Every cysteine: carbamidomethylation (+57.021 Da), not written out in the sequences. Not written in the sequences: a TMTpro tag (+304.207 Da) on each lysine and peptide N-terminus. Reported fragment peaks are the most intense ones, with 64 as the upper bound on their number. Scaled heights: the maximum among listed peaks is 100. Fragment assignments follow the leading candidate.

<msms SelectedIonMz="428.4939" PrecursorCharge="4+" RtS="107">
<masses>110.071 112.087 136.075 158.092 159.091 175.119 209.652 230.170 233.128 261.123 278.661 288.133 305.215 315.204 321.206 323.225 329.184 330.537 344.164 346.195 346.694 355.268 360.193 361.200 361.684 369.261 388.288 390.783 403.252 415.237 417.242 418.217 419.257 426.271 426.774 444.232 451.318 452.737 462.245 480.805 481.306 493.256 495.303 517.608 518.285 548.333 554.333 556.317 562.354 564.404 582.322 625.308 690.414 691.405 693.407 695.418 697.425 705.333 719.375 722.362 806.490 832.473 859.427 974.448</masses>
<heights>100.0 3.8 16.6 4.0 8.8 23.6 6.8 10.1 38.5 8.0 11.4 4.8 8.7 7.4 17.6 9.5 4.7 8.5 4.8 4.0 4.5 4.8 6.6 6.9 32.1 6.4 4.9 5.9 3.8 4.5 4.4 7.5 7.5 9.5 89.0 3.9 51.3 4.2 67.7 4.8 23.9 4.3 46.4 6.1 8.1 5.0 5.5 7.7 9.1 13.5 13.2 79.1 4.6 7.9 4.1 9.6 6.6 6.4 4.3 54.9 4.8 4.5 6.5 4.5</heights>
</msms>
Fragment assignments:
* 110.071 = immonium H
* 112.087 = immonium R-NH3
* 136.075 = immonium Y
* 158.092 = y1-NH3
* 159.091 = immonium W
* 175.119 = y1
* 233.128 = PY-CO internal
* 261.123 = PY internal
* 288.133 = TW internal
* 305.215 = cleaved tag
* 330.537 = b3^3+
* 361.200 = y2
* 361.684 = y5^2+
* 369.261 = b1^2+
* 417.242 = b5^3+
* 426.774 = b2^2+
* 444.232 = y3-H2O
* 462.245 = y3
* 495.303 = b3^2+
* 625.308 = y4
* 705.333 = y5-NH3
* 722.362 = y5
* 859.427 = y6
* 974.448 = y7
Match: KDHPYTWR
Certainty: 99%
Runners-up: n/a
Calculated mass: 1709.9499 Da; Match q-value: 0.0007; Protein: Protein phosphatase methylesterase 1 (PPME1, Q9Y570); Protein positions: 281-288; Organism: Homo sapiens

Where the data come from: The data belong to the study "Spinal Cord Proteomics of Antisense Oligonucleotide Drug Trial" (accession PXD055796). The sample derives from Homo sapiens. The sample: run type: fraction series; material: spinal cord tissue; extract: high-pH reversed-phase peptide fraction; fraction: 06. Protein digestion was performed with trypsin. The spectra come from Orbitrap Astral, and fragmentation was by HCD.